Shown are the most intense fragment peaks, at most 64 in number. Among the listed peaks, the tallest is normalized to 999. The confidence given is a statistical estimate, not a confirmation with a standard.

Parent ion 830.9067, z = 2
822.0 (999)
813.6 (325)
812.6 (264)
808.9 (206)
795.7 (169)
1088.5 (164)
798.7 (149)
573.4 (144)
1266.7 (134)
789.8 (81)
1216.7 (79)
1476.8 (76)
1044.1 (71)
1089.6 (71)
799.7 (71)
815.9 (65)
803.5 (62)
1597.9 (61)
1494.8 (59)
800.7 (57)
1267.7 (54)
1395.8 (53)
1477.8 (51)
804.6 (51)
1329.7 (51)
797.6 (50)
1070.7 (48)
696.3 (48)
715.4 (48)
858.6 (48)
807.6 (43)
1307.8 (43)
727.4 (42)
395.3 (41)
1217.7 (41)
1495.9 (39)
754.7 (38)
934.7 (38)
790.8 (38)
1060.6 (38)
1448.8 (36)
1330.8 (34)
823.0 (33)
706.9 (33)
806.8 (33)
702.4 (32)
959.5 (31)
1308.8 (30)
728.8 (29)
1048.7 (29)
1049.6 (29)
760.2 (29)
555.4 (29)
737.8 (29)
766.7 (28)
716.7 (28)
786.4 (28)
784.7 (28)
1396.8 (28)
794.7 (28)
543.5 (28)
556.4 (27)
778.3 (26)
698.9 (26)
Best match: R[Label:13C(6)15N(4)]VESMNMTEQIFR[Label:13C(6)15N(4)] 99%
Elemental formula: C56[13C]12H113N13[15N]8O22S2
Calculated mass: 1659.7976 Da
Error: +0.8 ppm
Matched intensity: 49%
Backbone bonds with an ion: 10 of 12
Protein match: Transcription termination/antitermination protein NusG (nusG, P0C1S3)
Protein's organism: Staphylococcus aureus
Precursor neutral mass: 1659.799 Da
Ions assigned:
mz,ion
395.3,b(3)
555.4,y(4)-18
573.4,y(4)
702.4,y(5)
727.4,b(6)
786.4,y(6)-17
803.5,y(6)
822.0,p-18^2
858.6,b(7)
934.7,y(7)
959.5,b(8)
1048.7,y(8)
1060.6,a(9)
1088.5,b(9)
1089.6,b(9) iso1
1216.7,b(10)
1217.7,b(10) iso1
1266.7,y(10)
1267.7,y(10) iso1
1329.7,b(11)
1330.8,b(11) iso1
1395.8,y(11)
1396.8,y(11) iso1
1448.8,a(12)
1494.8,y(12)
1495.9,y(12) iso1

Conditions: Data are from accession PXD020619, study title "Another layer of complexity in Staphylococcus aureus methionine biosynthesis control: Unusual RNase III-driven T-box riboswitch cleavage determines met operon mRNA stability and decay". In terms of species, the sample is from Staphylococcus aureus subsp. aureus str. Newman. The sample was digested using trypsin. These are CID spectra. Low-resolution MS/MS; allow 0.5 m/z on fragment masses.